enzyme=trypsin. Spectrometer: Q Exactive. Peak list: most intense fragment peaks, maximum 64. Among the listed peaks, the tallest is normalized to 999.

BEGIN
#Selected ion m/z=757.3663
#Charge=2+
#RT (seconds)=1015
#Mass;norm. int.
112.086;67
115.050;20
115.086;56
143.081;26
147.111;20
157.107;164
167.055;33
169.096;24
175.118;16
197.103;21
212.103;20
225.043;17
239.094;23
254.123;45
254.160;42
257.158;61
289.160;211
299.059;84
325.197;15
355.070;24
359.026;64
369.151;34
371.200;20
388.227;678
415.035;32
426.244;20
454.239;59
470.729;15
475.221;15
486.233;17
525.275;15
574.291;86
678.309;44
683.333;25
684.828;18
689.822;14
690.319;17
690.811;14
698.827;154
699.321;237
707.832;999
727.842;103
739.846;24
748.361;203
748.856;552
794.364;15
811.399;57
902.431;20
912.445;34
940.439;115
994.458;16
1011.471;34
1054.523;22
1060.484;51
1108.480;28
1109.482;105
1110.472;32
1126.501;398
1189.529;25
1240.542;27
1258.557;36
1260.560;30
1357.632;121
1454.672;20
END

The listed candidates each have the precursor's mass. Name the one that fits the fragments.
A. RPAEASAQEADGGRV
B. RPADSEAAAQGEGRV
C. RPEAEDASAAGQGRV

Which one? A, RPAEASAQEADGGRV. Matching the b and y ions to the spectrum gives 18 for A, 7 for B and 7 for C.

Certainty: secure, 99%
Explained peaks:
ion	m/z
y4	388.23
y6	574.29
y9	902.43
y11	1060.48
y12	1189.53
y13	1260.56
y14	1357.63
b2	254.16
b3	325.20
b4	454.24
b5	525.28
b7	683.33
b8	811.40
b9	940.44
b9^2	470.73
b10	1011.47
b11	1126.50
b13	1240.54
b14^2	698.83
y2-NH3	257.16
y4-NH3	371.20
y5-NH3	486.23
b8-NH3	794.36
b10-NH3	994.46
b11-H2O	1108.48
b11-NH3	1109.48
b14-H2O^2	689.82
b14-NH3^2	690.32
a4	426.24
a9	912.45
prec-H2O^2	748.36
prec-NH3^2	748.86
internal GG	115.05
internal PA	169.10
imm. R-NH3	112.09